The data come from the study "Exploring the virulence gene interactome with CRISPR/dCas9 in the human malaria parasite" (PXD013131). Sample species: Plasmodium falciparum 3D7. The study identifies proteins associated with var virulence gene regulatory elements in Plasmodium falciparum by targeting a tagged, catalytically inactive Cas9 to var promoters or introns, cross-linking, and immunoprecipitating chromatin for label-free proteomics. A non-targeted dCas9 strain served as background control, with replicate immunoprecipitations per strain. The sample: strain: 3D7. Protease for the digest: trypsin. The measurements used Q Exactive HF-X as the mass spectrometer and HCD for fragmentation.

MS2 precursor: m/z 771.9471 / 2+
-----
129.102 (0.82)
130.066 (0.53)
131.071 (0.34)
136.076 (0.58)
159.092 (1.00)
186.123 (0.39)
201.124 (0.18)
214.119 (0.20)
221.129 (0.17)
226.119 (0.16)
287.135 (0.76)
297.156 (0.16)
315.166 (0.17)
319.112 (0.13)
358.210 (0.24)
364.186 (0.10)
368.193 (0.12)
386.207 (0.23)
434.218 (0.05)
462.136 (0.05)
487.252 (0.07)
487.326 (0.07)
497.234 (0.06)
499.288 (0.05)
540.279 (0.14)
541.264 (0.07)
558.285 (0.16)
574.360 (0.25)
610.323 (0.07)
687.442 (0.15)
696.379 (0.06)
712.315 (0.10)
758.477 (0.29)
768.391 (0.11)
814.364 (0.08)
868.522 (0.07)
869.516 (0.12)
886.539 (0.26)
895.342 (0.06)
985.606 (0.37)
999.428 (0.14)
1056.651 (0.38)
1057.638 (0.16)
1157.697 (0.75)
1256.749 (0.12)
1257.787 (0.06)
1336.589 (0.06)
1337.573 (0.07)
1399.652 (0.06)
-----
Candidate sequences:
1. TANVTAVQAISNILK (confident, 99%)
PTMs: none
Formula: C67H119N19O22
Monoisotopic mass: 1541.8777 Da
Error: +1.3 ppm
Cleavages seen: 9 of 14
Species: Plasmodium falciparum
Neutral mass: 1541.880 Da
Assignments:
-----
129.102 (0.82) y1-H2O
130.066 (0.53) unknown
131.071 (0.34) unknown
136.076 (0.58) unknown
159.092 (1.00) unknown
186.123 (0.39) int(NV-CO)
201.124 (0.18) int(VT)
214.119 (0.20) int(NV)
221.129 (0.17) unknown
226.119 (0.16) unknown
287.135 (0.76) b3
297.156 (0.16) int(NVT-H2O)
315.166 (0.17) int(NVT)
319.112 (0.13) unknown
358.210 (0.24) a4
364.186 (0.10) unknown
368.193 (0.12) b4-H2O
386.207 (0.23) b4
434.218 (0.05) unknown
462.136 (0.05) unknown
487.252 (0.07) b5
487.326 (0.07) y4
497.234 (0.06) unknown
499.288 (0.05) unknown
540.279 (0.14) b6-H2O
541.264 (0.07) b6-NH3
558.285 (0.16) b6
574.360 (0.25) y5
610.323 (0.07) unknown
687.442 (0.15) y6
696.379 (0.06) unknown
712.315 (0.10) unknown
758.477 (0.29) y7
768.391 (0.11) b8-NH3
814.364 (0.08) unknown
868.522 (0.07) y8-H2O
869.516 (0.12) y8-NH3
886.539 (0.26) y8
895.342 (0.06) unknown
985.606 (0.37) y9
999.428 (0.14) unknown
1056.651 (0.38) y10
1057.638 (0.16) unknown
1157.697 (0.75) y11
1256.749 (0.12) y12
1257.787 (0.06) unknown
1336.589 (0.06) unknown
1337.573 (0.07) unknown
1399.652 (0.06) unknown
-----